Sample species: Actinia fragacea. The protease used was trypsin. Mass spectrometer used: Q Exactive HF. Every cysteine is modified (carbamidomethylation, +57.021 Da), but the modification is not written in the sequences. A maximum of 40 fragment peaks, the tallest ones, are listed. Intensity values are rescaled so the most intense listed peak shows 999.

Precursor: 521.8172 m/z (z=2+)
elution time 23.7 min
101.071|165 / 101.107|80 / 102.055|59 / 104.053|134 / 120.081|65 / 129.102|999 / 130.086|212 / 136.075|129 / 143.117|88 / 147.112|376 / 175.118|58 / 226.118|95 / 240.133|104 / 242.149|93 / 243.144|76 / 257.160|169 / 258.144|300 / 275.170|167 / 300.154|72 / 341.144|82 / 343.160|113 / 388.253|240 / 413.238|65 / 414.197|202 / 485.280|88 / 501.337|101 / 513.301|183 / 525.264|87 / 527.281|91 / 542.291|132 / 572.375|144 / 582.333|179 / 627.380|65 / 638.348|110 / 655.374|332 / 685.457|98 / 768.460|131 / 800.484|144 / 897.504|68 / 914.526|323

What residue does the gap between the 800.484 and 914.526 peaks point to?
The two peaks differ by 114.042; this matches asparagine (N), residue mass 114.043.

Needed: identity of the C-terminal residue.
Residue: lysine (K).

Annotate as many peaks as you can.
147.112 -> y(1)+ +K, 275.170 -> y(2)+ +Q, 388.253 -> y(3)+ +L, 501.337 -> y(4)+ +I, 572.375 -> y(5)+ +A, 685.457 -> y(6)+ +L, 800.484 -> y(7)+ +D, 914.526 -> y(8)+ +N, 243.144 -> b(2)+ +KN, 542.291 -> b(5)+ +DLA, 655.374 -> b(6)+ +I, 768.460 -> b(7)+ +L, 129.102 -> y(1)-H2O+, 130.086 -> y(1)-NH3+, 257.160 -> y(2)-H2O+, 258.144 -> y(2)-NH3+, 897.504 -> y(8)-NH3+, 226.118 -> b(2)-NH3+, 341.144 -> b(3)-NH3+, 525.264 -> b(5)-NH3+, 638.348 -> b(6)-NH3+, 101.107 -> a(1)+, 627.380 -> a(6)+, 513.301 -> precursor-NH3++, 242.149 -> internal-LQ, 300.154 -> internal-DLA, 343.160 -> internal-NDL, 413.238 -> internal-DLAI, 414.197 -> internal-NDLA, 101.071 -> immonium Q

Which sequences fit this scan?
KNDLAILQK
Chance of being right: 99%

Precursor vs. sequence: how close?
Expected m/z 521.8164; deviation +1.5 ppm.

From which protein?
Major antigen-like (LOC116302483, A0A6P8IMP2, Actinia tenebrosa), residues 2027 to 2035 (not unique: other genes encoding it, 1).

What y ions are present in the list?
y1, y2, y3, y4, y5, y6, y7 and y8.